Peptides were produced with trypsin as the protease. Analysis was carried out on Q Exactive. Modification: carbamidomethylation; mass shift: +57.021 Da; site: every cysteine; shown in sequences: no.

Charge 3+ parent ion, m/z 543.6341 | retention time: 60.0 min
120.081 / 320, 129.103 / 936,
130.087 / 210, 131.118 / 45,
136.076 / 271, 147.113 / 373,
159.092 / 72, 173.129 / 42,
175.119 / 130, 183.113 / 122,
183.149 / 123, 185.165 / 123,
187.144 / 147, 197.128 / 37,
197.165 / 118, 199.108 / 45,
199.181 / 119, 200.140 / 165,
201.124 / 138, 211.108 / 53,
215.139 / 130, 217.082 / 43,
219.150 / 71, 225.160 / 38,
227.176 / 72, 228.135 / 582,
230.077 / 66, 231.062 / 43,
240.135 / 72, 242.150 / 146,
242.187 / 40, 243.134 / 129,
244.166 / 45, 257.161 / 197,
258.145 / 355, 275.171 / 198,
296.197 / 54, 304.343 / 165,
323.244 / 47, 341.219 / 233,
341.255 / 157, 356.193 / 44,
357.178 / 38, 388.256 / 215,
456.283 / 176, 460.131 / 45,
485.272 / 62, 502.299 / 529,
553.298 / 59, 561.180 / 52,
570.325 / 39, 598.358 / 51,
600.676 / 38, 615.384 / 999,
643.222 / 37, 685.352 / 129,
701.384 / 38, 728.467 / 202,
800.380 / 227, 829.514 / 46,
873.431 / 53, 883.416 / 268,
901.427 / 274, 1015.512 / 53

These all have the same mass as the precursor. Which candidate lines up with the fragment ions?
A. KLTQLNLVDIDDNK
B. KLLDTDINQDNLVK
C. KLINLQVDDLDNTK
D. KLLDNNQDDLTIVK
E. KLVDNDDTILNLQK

E - KLVDNDDTILNLQK. Looking at matched b and y ions, we get 2 for A, 2 for B, 2 for C, 2 for D and 14 for E.

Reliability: near certain
Matched peaks: 129.103 [y1-H2O] | 130.087 [y1-NH3] | 147.113 [y1] | 187.144 [internal-TI-CO] | 197.128 [internal-TI-H2O] | 199.181 [internal-IL-CO] | 200.140 [internal-LN-CO] | 215.139 [internal-TI] | 217.082 [internal-DT] | 225.160 [b2-NH3] | 227.176 [internal-IL] | 228.135 [internal-LN] | 230.077 [internal-DN] | 231.062 [internal-DD] | 242.150 [internal-LQ] | 242.187 [b2] | 257.161 [y2-H2O] | 258.145 [y2-NH3] | 275.171 [y2] | 323.244 [b3-H2O] | 341.219 [internal-ILN] | 341.255 [b3] | 356.193 [internal-NLQ] | 388.256 [y3] | 456.283 [b4] | 460.131 [internal-DNDD] | 485.272 [y4-NH3] | 502.299 [y4] | 553.298 [b5-NH3] | 570.325 [b5] | 598.358 [y5-NH3] | 615.384 [y5] | 685.352 [b6] | 728.467 [y6] | 800.380 [b7] | 829.514 [y7] | 873.431 [a8] | 883.416 [b8-H2O] | 901.427 [b8]